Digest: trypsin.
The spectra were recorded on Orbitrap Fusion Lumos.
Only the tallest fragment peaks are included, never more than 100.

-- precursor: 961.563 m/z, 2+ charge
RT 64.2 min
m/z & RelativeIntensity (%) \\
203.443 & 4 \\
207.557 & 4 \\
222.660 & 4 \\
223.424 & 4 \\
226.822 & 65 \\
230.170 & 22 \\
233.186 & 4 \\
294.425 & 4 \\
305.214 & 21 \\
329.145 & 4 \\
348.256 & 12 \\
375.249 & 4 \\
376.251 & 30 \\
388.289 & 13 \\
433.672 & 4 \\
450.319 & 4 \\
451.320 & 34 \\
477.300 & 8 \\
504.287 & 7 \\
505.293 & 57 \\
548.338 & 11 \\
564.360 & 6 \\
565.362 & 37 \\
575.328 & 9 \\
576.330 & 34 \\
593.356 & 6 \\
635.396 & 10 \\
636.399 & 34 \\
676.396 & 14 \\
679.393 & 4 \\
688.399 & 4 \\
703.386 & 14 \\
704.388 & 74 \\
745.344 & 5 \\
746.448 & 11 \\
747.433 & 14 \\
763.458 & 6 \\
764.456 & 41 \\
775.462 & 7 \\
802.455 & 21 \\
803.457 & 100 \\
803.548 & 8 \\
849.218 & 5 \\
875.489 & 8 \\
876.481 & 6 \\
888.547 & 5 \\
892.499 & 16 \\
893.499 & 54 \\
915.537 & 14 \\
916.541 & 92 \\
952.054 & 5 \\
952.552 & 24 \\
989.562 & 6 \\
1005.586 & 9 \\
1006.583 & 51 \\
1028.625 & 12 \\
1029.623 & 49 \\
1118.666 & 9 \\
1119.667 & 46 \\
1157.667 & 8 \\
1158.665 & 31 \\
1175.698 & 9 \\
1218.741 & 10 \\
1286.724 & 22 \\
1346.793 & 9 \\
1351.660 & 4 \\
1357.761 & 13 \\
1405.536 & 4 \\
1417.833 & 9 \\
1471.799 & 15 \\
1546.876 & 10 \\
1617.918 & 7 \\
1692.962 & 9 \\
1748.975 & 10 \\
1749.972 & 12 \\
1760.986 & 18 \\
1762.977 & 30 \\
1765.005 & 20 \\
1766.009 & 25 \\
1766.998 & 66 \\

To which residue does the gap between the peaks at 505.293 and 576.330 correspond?
The residue mass of alanine (A) is 71.037, which matches the gap of 71.037.

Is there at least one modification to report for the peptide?
Yes, specifically a TMTpro tag on the N-terminus and a TMTpro tag on K12.

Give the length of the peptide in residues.
The peptide has 12 residues.

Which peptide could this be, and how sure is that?
[TMTpro]-AEAQVIIEQANK[TMTpro] 0.99

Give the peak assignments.
803.457 b(5) | 916.541 b(6) | 704.388 b(4) | 505.293 b(2) | 893.499 y(5) | 1006.583 y(6) | 1029.623 b(7) | 1119.667 y(7) | 764.456 y(4) | 565.362 y(2) | 576.330 b(3) | 451.320 y(1) | 636.399 y(3) | 1158.665 b(8) | 376.251 b(1) | 952.552 precursor-H2O^2+ | 1286.724 b(9) | 305.214 whole tag | 1471.799 b(11) | 676.396 a(4) | 747.433 y(4)-NH3 | 1357.761 b(10) | 348.256 a(1) | 746.448 y(4)-H2O | 548.338 a(3) | 1218.741 y(8) | 1546.876 y(11) | 1417.833 y(10) | 1346.793 y(9) | 875.489 y(5)-H2O | 477.300 a(2) | 775.462 a(5) | 989.562 y(6)-NH3 | 876.481 y(5)-NH3 | 888.547 a(6) | 329.145 internal EAQ

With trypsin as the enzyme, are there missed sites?
Zero missed sites.

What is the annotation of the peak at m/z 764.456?
The ion y(4) gives the peak at m/z 764.456; it corresponds to the last 4 residues (QANK), charge 1+.

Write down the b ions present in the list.
b1, b2, b3, b4, b5, b6, b7, b8, b9, b10 and b11.

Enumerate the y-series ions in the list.
y1, y2, y3, y4, y5, y6, y7, y8, y9, y10 and y11.